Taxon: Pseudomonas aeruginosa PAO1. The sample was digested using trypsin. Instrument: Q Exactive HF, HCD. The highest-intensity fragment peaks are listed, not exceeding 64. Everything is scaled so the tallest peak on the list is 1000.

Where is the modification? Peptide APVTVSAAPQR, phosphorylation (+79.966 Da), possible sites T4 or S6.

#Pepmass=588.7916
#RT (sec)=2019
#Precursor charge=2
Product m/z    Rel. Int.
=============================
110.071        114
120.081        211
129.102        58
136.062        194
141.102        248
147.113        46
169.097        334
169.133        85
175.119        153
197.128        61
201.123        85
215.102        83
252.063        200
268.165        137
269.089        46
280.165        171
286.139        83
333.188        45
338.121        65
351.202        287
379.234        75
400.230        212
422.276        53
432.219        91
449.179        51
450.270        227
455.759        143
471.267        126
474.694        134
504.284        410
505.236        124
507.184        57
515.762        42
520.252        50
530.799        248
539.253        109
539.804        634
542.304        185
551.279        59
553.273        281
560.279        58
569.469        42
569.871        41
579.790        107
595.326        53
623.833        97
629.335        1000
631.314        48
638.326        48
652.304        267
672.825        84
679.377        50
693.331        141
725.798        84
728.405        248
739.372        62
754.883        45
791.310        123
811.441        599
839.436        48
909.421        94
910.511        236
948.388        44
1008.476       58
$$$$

APVT[+79.9663]VSAAPQR, with T4 as the site. Agreement with b4+ at 449.179, y6+ at 629.335 and y7+ at 728.405 is found for T4 but not for S6.

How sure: confident
Fragment ions:
141.102 a2+
169.097 b2+
169.133 internal PV-CO
175.119 y1+
197.128 internal PV
268.165 b3+
351.202 b4-H3PO4+
400.230 y3+
449.179 b4+
450.270 b5-H3PO4+
455.759 y9-H3PO4++
471.267 y4+
504.284 y10-H3PO4++
539.804 p-H3PO4++
542.304 y5+
553.273 y10++
579.790 p-H2O++
629.335 y6+
679.377 b8-H3PO4+
728.405 y7+
811.441 y8-H3PO4+
909.421 y8+
910.511 y9-H3PO4+